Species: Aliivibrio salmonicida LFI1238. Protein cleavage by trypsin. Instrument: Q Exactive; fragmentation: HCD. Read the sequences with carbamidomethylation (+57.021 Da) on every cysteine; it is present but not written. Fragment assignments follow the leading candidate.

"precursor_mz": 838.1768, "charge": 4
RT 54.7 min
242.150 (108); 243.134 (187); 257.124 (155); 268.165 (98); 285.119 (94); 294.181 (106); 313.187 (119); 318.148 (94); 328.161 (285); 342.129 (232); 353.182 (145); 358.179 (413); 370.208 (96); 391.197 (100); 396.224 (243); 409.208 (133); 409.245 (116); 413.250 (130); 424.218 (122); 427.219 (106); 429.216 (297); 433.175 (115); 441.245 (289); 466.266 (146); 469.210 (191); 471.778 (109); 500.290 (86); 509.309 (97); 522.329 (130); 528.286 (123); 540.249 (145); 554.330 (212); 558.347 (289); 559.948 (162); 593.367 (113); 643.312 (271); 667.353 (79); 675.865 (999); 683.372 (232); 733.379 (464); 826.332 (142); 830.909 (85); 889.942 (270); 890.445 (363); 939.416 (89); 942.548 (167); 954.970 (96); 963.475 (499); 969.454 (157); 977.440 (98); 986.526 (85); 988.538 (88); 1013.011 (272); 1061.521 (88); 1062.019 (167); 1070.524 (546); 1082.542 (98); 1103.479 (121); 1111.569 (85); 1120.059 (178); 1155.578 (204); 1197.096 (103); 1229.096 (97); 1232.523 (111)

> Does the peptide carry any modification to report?
Modified: yes (oxidation on M10).

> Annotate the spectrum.
y12(2+) 675.865
y19(2+) 1070.524
y17(2+) 963.475
y13(2+) 733.379
internal PIM(+15.99) 358.179
y16(2+)+i 890.445
internal PIM(+15.99)A 429.216
b5 441.245
y4 558.347
b4 328.161
y18(2+) 1013.011
internal PIM(+15.99)AVD 643.312
y16(2+) 889.942
b7 683.372
b6 554.330
y21(2+) 1155.578
internal LE 243.134
y20(2+) 1120.059
y19-NH3(2+) 1062.019
y8 942.548
y15(3+) 559.948
internal GAQ 257.124
a5 413.250
internal PIM(+15.99)AV 528.286
b5-NH3 424.218
internal AQL 313.187
internal M(+15.99)AVD 433.175
y8(2+) 471.778
internal QL 242.150
y22-CH4SO(2+) 1197.096
y22(2+) 1229.096
internal GAQL 370.208
y17-NH3(2+) 954.970
internal M(+15.99)AV 318.148
y19-H2O(2+) 1061.521
y15-NH3(2+) 830.909
y12-NH3(2+) 667.353

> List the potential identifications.
AGAQLLEPIM(+15.99)AVDVFTPDDHVGDVIGDLNRR
How sure: confident

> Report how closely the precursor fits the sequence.
Taking 838.1766 as the calculated m/z, the error equals +0.3 ppm.

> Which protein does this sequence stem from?
Elongation factor G (fusA, B6ENH1), residues 593 to 623.

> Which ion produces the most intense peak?
m/z 675.865 is due to y12(2+), that is, the last 12 residues (HVGDVIGDLNRR), charge 2+.